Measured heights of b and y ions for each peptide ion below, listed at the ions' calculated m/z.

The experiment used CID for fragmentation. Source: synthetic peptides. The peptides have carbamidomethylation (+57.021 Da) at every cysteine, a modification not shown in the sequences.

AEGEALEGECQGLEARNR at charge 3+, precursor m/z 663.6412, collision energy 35
201.087/5 = b2
223.135/1 = y3^2+
258.108/7 = b3
289.162/1 = y2
323.175/2 = y5^2+
379.717/1 = y6^2+
387.151/8 = b4
408.228/3 = y7^2+
445.263/1 = y3
458.188/6 = b5
472.257/3 = y8^2+
516.300/1 = y4
552.272/9 = y9^2+
571.272/13 = b6
616.794/6 = y10^2+
645.304/93 = y11^2+
645.343/93 = y5
700.315/14 = b7
757.336/3 = b8
758.427/2 = y6
801.886/100 = y14^2+
815.448/1 = y7
850.881/1 = b16^2+
866.408/15 = y15^2+
886.379/7 = b9
907.902/1 = b17^2+
943.507/1 = y8
1046.410/1 = b10
1103.537/1 = y9
1174.468/1 = b11
1231.490/1 = b12
1289.602/1 = y11
1344.574/1 = b13
1473.616/1 = b14
1602.765/1 = y14

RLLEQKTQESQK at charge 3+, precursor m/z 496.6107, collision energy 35
147.113/4 = y1
181.605/1 = y3^2+
192.142/1 = b3^2+
246.127/1 = y4^2+
270.192/6 = b2
275.171/3 = y2
310.156/3 = y5^2+
320.692/1 = b5^2+
360.680/14 = y6^2+
362.203/26 = y3
383.277/31 = b3
384.740/8 = b6^2+
424.727/13 = y7^2+
435.264/15 = b7^2+
488.757/1 = y8^2+
491.246/1 = y4
499.293/3 = b8^2+
512.319/100 = b4
553.278/1 = y9^2+
563.814/10 = b9^2+
607.330/9 = b10^2+
609.820/1 = y10^2+
619.305/29 = y5
640.378/61 = b5
666.362/6 = y11^2+
671.360/15 = b11^2+
720.352/67 = y6
768.473/47 = b6
848.447/6 = y7
869.520/1 = b7
976.506/1 = y8
997.579/1 = b8
1105.548/1 = y9
1126.621/1 = b9
1213.654/1 = b10
1218.632/1 = y10

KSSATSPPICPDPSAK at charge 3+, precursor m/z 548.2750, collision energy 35
216.134/1 = b2
218.150/1 = y2
238.129/1 = b5^2+
259.134/1 = y5^2+
303.166/1 = b3
305.182/1 = y3
307.661/17 = y6^2+
330.172/4 = b7^2+
374.203/1 = b4
378.698/25 = b8^2+
387.676/42 = y7^2+
402.235/13 = y4
435.240/15 = b9^2+
475.251/7 = b5
492.745/4 = y9^2+
515.255/77 = b10^2+
517.262/2 = y5
541.271/16 = y10^2+
562.283/8 = b6
584.787/8 = y11^2+
614.314/100 = y6
621.295/9 = b12^2+
635.311/2 = y12^2+
659.336/4 = b7
669.822/1 = b13^2+
670.829/1 = y13^2+
713.338/1 = b14^2+
714.345/1 = y14^2+
748.856/1 = b15^2+
756.389/1 = b8
774.345/32 = y7
869.473/23 = b9
887.429/3 = y8
984.482/2 = y9
1029.503/7 = b10
1081.535/1 = y10

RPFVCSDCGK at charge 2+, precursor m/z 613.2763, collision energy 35
204.134/5 = y2
254.161/6 = b2
364.165/63 = y3
374.184/1 = b6^2+
401.230/5 = b3
413.165/1 = y7^2+
431.697/2 = b7^2+
479.192/4 = y4
500.298/12 = b4
511.713/3 = b8^2+
535.226/3 = y9^2+
540.224/6 = b9^2+
566.224/7 = y5
660.329/9 = b5
726.255/11 = y6
747.361/6 = b6
825.323/4 = y7
862.388/100 = b7
972.391/9 = y8
1022.418/16 = b8
1069.444/18 = y9
1079.440/22 = b9

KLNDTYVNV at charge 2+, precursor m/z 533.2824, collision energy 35
232.129/41 = y2
236.132/1 = b4^2+
242.186/2 = b2
331.198/10 = y3
356.229/4 = b3
368.187/2 = b6^2+
417.721/19 = b7^2+
471.256/6 = b4
474.743/53 = b8^2+
494.261/10 = y4
572.304/10 = b5
595.309/3 = y5
710.336/3 = y6
735.367/35 = b6
824.378/2 = y7
834.436/100 = b7
937.463/1 = y8
948.479/36 = b8

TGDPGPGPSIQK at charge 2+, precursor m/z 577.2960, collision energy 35
274.103/7 = b3
275.171/2 = y2
315.184/1 = y6^2+
363.711/3 = y7^2+
371.156/1 = b4
388.255/1 = y3
392.222/1 = y8^2+
428.178/5 = b5
440.748/100 = y9^2+
475.287/1 = y4
498.261/14 = y10^2+
525.230/1 = b6
526.772/1 = y11^2+
572.340/1 = y5
582.252/1 = b7
629.362/1 = y6
726.414/10 = y7
766.337/1 = b9
783.436/4 = y8
879.421/4 = b10
880.489/20 = y9
995.516/1 = y10
1007.479/5 = b11
1052.537/1 = y11

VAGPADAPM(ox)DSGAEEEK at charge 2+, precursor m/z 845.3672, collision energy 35
276.155/1 = y2
325.187/1 = b4
396.224/2 = b5
405.198/3 = y3
511.251/9 = b6
534.241/4 = y4
554.727/5 = y10^2+
582.288/13 = b7
590.245/2 = y11^2+
605.278/2 = y5
647.759/1 = y12^2+
662.299/7 = y6
679.341/1 = b8
683.277/1 = y13^2+
731.804/40 = y14^2+
749.331/17 = y7
760.315/100 = y15^2+
795.833/11 = y16^2+
826.376/2 = b9
864.358/5 = y8
941.403/9 = b10
1011.394/3 = y9
1028.435/2 = b11
1085.457/1 = b12
1108.446/97 = y10
1156.494/3 = b13
1179.483/41 = y11
1285.536/5 = b14
1294.510/16 = y12
1365.547/2 = y13
1414.579/3 = b15
1462.600/1 = y14
1519.622/2 = y15
1543.622/4 = b16

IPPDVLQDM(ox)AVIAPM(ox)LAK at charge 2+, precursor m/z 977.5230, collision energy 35
331.234/2 = y3
423.224/3 = b4
465.278/1 = y9^2+
478.269/1 = y4
522.292/11 = b5
575.322/38 = y5
596.309/1 = y11^2+
635.376/9 = b6
646.359/39 = y6
660.339/1 = y12^2+
716.881/1 = y13^2+
759.443/22 = y7
763.435/9 = b7
766.415/2 = y14^2+
858.512/11 = y8
872.455/16 = y16^2+
878.462/12 = b8
920.981/100 = y17^2+
929.549/7 = y9
1025.497/2 = b9
1076.584/13 = y10
1096.534/7 = b10
1191.611/19 = y11
1195.603/24 = b11
1308.687/38 = b12
1319.670/13 = y12
1379.724/40 = b13
1432.754/14 = y13
1476.777/1 = b14
1531.822/5 = y14
1623.812/1 = b15
1646.849/1 = y15
1736.896/1 = b16
1743.902/19 = y16
1807.933/1 = b17
1840.955/1 = y17

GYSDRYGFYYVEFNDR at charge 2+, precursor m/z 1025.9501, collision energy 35
308.124/1 = b3
404.189/1 = y3
423.151/2 = b4
551.257/17 = y4
553.251/5 = y8^2+
555.238/1 = b9^2+
579.252/6 = b5
626.785/1 = y9^2+
655.296/1 = y10^2+
680.300/9 = y5
686.304/2 = b11^2+
742.315/3 = b6
779.368/6 = y6
799.337/4 = b7
814.878/100 = y12^2+
824.359/1 = b13^2+
872.392/5 = y13^2+
881.381/3 = b14^2+
915.908/5 = y14^2+
938.894/2 = b15^2+
942.432/14 = y7
946.405/7 = b8
997.439/28 = y15^2+
1105.495/13 = y8
1109.469/8 = b9
1252.563/9 = y9
1272.532/9 = b10
1309.585/18 = y10
1371.600/12 = b11
1472.648/20 = y11
1500.643/29 = b12
1628.749/1 = y12
1647.711/4 = b13
1761.754/2 = b14
1876.781/42 = b15